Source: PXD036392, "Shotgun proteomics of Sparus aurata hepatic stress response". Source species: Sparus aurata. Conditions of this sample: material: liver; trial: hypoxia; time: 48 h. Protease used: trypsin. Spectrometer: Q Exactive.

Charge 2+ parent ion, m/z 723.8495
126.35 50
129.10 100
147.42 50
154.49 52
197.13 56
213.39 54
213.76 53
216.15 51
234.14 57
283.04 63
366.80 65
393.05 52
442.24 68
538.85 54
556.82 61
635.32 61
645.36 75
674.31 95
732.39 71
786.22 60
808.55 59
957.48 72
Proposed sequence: VPSEAAC(cam)SPSNISK
Match probability: 90%
Error: +1.7 ppm
Explained intensity: 33%
From protein: Golgi reassembly-stacking protein 1-like (LOC115570424, A0A671XN89)
Protein's organism: Sparus aurata
Ion assignments:
y1-H2O	129.10
y13++	674.31
y6	645.36
y7	732.39
y2	234.14
b2	197.13